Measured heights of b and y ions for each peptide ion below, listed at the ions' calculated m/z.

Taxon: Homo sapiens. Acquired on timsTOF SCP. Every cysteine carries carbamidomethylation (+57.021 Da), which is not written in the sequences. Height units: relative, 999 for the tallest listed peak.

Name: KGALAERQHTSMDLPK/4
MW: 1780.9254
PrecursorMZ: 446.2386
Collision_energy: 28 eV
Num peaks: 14
244.166 619 y2
357.250 888 y3
427.746 682 b8++
472.277 634 y4
496.275 888 b9++
546.799 999 b10++
570.325 396 b6
603.317 531 y5
655.835 975 b12++
671.333 714 y11++
690.349 460 y6
706.851 325 y12++
713.349 769 b13++
791.397 333 y7

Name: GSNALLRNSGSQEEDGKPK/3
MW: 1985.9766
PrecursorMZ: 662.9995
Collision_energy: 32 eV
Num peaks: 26
244.166 999 y2
259.104 279 b3
330.141 557 b4
372.261 279 y3
429.282 557 y4
443.225 403 b5
457.246 538 b9++
465.730 428 y8++
509.246 615 y9++
544.309 336 y5
556.309 451 b6
581.273 466 y11++
593.302 423 b12++
657.823 624 b13++
673.352 327 y6
716.345 380 y13++
772.887 389 y14++
779.858 437 b15++
802.394 259 y7
826.453 523 b8
829.429 547 y15++
864.947 403 y16++
913.485 250 b9
921.969 562 y17++
970.506 437 b10
1057.538 125 b11

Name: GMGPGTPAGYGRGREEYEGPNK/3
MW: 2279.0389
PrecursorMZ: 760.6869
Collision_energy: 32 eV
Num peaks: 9
415.230 555 y4
501.213 353 b6
777.868 255 y13++
890.424 209 y16++
933.415 999 b18++
961.926 477 b19++
969.459 646 y18++
1017.985 751 y19++
1046.496 614 y20++

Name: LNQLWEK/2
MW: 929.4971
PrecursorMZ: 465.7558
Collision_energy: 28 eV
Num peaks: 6
276.155 360 y2
356.193 967 b3
462.235 999 y3
575.319 671 y4
703.377 783 y5
817.420 791 y6

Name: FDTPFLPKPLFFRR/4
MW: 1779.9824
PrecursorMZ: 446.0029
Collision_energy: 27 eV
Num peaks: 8
418.250 661 y6++
482.298 615 y7++
530.824 999 y8++
587.366 926 y9++
660.901 655 y10++
835.494 364 y6
963.589 337 y7
1060.641 483 y8

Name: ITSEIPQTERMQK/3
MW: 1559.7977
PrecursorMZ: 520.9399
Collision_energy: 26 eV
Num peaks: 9
431.214 798 b4
509.261 999 y8++
544.298 347 b5
565.803 867 y9++
630.324 749 y10++
673.840 493 y11++
691.356 472 y5
724.364 812 y12++
1017.515 381 y8

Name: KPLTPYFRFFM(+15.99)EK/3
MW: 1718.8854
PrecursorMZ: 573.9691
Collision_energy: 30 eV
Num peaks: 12
276.155 569 y2
339.239 999 b3
423.191 407 y3
570.259 423 y4
640.810 915 y9++
649.358 845 b10++
691.334 768 y10++
747.876 277 y11++
787.397 799 b12++
796.403 730 y12++
873.429 653 y6
1280.613 407 y9